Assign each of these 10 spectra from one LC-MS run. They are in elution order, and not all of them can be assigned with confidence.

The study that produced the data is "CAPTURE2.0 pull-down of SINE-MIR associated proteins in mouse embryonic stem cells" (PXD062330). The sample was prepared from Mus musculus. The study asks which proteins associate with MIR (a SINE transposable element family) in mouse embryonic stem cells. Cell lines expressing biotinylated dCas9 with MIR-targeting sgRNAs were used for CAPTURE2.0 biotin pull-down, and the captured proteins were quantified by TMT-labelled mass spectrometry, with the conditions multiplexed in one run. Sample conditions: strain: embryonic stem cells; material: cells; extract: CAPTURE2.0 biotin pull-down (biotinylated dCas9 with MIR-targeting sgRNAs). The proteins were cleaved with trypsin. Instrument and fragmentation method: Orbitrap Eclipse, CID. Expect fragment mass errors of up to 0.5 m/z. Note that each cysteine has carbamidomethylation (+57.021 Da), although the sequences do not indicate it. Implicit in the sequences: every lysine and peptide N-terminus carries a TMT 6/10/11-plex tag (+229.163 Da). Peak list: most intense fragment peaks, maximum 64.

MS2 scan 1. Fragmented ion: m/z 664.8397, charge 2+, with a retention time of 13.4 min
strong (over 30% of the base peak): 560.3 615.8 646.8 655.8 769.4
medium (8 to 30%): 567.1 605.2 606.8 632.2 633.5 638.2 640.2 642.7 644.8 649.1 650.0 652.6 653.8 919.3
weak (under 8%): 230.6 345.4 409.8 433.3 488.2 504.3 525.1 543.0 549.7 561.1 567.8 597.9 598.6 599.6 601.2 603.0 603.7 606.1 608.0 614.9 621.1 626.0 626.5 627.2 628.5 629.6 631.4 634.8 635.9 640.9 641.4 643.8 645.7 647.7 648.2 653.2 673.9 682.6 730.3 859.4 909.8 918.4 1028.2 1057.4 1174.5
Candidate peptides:
1) ASGDPGAGGASPR [medium]
Explained peaks: b4 (560.3), b4 iso1 (561.1), y7 (615.8), precursor-H2O(2+) (655.8), y9 (769.4), b11 (1057.4)

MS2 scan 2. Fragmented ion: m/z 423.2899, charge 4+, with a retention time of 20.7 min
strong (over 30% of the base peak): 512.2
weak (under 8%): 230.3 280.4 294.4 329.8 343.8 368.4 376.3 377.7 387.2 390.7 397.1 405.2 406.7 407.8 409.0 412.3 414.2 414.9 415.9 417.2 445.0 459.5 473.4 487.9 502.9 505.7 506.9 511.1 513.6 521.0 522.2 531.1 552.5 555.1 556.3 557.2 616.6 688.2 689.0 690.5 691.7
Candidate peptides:
1) KVSKSPK [fairly high]
Theoretical neutral mass: 1689.1324 Da
Explained peaks: y2 (473.4), y5(2+) (502.9), y6(2+) (552.5)

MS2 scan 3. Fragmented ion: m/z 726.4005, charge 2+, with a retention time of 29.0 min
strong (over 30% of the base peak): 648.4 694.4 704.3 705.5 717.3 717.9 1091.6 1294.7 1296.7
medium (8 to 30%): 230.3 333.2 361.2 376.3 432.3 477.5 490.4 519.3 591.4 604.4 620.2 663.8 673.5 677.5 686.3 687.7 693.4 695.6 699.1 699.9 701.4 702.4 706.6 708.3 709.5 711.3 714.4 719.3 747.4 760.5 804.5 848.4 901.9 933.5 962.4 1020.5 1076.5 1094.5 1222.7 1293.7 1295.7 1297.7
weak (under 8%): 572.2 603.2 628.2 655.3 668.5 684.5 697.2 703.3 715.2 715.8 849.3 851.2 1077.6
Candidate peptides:
1) MASEVTNNK [high]
Theoretical neutral mass: 1450.7856 Da
Explained peaks: a1 (333.2), b1 (361.2), y1 (376.3), b2 (432.3), y2 (490.4), b3 (519.3), y3 (604.4), b4 (648.4), y4 (705.5), y4 iso1 (706.6), precursor-H2O(2+) (717.3), b5 (747.4), y5 (804.5), b6 (848.4), b6 iso1 (849.3), y6 (933.5), b7 (962.4), y7 (1020.5), b8 (1076.5), b8 iso1 (1077.6), y8 (1091.6)

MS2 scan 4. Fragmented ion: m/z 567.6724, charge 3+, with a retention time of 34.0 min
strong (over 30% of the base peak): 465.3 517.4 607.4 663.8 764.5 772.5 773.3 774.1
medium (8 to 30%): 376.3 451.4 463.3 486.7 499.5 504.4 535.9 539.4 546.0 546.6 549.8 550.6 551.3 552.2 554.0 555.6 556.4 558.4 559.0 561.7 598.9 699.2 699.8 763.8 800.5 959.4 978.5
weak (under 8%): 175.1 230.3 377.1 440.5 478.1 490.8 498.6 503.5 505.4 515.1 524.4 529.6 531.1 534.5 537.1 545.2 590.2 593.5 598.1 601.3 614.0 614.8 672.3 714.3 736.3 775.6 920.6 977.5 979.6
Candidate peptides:
1) GKQEAQLLAER [high]
Theoretical neutral mass: 1699.9987 Da
Explained peaks: y1 (175.1), b4(2+) (451.4), y8(2+) (465.3), b5(2+) (486.7), y9(2+) (529.6), b6(2+) (551.3), precursor-H2O(3+) (561.7), y5 (601.3), b7(2+) (607.4), b8(2+) (663.8), b9(2+) (699.8), b10(2+) (763.8), b3 (772.5), y7 (800.5)

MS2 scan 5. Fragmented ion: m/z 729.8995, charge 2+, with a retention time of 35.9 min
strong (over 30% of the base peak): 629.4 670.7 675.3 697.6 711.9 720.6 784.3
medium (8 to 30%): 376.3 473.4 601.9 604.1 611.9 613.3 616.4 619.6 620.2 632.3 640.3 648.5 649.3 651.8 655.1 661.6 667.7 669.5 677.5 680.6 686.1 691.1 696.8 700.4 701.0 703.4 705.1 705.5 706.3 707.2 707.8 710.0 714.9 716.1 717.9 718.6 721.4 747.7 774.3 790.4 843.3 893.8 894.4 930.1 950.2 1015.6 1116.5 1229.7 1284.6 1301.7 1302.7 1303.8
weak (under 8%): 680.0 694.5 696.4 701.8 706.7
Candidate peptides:
1) LTCAPAPSGSLR [high]
Theoretical neutral mass: 1457.7863 Da
Explained peaks: b3 (604.1), y6 (616.4), b4 (675.3), precursor-H2O(2+) (720.6), y8 (784.3), b6 (843.3), y10 (1015.6), y11 (1116.5), b11 (1284.6)

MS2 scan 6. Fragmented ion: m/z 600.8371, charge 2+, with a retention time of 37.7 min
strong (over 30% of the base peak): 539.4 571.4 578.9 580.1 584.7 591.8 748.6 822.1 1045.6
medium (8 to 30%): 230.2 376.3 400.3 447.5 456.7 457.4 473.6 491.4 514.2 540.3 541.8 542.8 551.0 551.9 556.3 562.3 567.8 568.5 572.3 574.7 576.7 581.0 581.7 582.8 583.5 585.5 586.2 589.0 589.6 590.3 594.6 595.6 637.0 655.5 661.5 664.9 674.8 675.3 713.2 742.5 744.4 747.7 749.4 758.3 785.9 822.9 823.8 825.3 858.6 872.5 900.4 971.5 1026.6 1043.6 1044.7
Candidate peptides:
1) AGVGPFNPGR [fairly high]
Theoretical neutral mass: 1199.6614 Da
Explained peaks: b3 (457.4), b4 (514.2), y5 (590.3), precursor-H2O(2+) (591.8), y7 (744.4), b6 (758.3), b7 (872.5), y9 (900.4), b9 (1026.6)

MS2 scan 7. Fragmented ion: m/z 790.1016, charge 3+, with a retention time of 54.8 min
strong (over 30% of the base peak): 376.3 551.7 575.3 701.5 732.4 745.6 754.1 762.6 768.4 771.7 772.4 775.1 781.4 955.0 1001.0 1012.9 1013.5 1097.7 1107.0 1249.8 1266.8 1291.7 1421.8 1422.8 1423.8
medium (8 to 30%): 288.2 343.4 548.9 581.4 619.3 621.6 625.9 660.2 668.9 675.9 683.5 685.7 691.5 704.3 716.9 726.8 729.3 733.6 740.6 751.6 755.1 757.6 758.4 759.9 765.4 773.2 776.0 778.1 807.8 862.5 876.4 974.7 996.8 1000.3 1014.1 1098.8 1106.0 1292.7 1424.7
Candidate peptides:
1) DDGKLDFSAVENGSVK [high]
Theoretical neutral mass: 2367.2890 Da
Explained peaks: y1 (376.3), y4 (619.3), b8(2+) (668.9), y11(2+) (691.5), b9(2+) (704.3), b10(2+) (754.1), y6 (862.5), y14(2+) (955.0), y15(2+) (1012.9), b7 (1249.8), y10 (1266.8)

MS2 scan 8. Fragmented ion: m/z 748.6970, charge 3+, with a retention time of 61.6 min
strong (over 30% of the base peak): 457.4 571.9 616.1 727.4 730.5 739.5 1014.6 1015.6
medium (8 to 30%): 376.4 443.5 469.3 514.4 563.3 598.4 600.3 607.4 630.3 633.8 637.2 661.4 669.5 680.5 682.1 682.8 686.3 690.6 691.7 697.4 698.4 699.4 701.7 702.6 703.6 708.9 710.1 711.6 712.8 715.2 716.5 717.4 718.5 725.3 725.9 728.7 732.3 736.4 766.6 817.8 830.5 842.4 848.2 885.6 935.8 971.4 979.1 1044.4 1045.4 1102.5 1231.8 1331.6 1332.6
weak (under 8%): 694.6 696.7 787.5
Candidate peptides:
1) RGEIIDNDMEDEFYLR [high]
Theoretical neutral mass: 2243.0731 Da
Explained peaks: b6(2+) (457.4), b7(2+) (514.4), b8(2+) (571.9), y4 (598.4), b9(2+) (637.2), y5 (727.4), y6 (842.4), a6 (885.6), y7 (971.4), b14(2+) (979.1), y8 (1102.5), y10 (1331.6), y10 iso1 (1332.6)

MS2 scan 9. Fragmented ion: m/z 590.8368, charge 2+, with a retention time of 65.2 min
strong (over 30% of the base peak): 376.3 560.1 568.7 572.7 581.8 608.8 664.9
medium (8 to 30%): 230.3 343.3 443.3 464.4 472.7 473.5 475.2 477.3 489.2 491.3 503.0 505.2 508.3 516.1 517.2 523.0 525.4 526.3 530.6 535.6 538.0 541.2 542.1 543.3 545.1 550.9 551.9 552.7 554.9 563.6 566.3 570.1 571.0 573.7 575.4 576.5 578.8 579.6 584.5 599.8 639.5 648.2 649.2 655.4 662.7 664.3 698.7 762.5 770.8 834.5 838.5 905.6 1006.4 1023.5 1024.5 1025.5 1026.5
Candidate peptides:
1) IASFWATR [fairly high]
Theoretical neutral mass: 1179.6603 Da
Explained peaks: b1 (343.3), a3 (473.5), precursor-H2O(2+) (581.8), b5 (834.5), y7 (838.5), b6 (905.6), b7 (1006.4)

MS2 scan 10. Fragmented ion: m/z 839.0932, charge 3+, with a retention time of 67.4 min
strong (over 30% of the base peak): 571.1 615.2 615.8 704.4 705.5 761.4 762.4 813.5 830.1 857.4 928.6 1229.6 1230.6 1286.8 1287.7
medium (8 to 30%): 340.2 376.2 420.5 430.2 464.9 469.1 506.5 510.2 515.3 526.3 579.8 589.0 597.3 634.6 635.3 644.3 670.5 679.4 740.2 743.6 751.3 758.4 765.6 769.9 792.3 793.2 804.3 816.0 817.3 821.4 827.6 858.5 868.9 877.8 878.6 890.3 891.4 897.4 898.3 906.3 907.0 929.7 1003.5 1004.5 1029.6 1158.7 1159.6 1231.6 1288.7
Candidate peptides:
1) WQLTVATEQPELEGPPDGYR [high]
Theoretical neutral mass: 2514.2594 Da
Explained peaks: y4 (510.2), b2-H2O (526.3), y11(2+) (615.2), y12(2+) (679.4), y6 (704.4), y6 iso1 (705.5), b4 (758.4), y7 (761.4), y7 iso1 (762.4), b12(2+) (813.5), y15(2+) (830.1), b5 (857.4), b5 iso1 (858.5), y8 (890.3), y8 iso1 (891.4), b6 (928.6), b6 iso1 (929.7), y9 or b16(2+) (1003.5), b7 (1029.6), b8 (1158.7), b8 iso1 (1159.6), y11 (1229.6), y11 iso1 (1230.6), b9 (1286.8), b9 iso1 (1287.7)